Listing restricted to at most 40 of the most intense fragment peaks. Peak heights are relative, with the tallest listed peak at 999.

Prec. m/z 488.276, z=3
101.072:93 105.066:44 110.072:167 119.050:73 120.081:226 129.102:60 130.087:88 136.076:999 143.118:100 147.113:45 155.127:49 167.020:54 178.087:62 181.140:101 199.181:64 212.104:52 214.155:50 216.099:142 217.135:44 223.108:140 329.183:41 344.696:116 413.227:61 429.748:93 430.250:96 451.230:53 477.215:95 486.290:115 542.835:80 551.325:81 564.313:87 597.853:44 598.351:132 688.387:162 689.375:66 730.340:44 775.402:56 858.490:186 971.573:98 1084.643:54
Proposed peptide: YSQLLGLHEQLR[Label:13C(6)]
Estimated probability: 99%
Protein's organism: Homo sapiens
Measured neutral mass: 1461.806 Da
Stretches of unproven order: Y1-Q3, G6-L7, E9-L11
Fragment ions:
136.076: imm. Y
858.490: y7
110.072: imm. H
688.387: y5
216.099: internal SQ
223.108: a2
598.351: y10-NH3++
344.696: y5++
486.290: y8++
181.140: y1
971.573: y8
430.250: y7++ 13C
101.072: imm. Q
429.748: y7++
551.325: y4
542.835: y9++
597.853: y10-H2O++
329.183: internal SQL

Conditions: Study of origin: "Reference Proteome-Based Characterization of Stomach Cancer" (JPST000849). Sample source (organism): Homo sapiens. Proteins were proteolysed with trypsin. These are HCD spectra acquired on Q Exactive.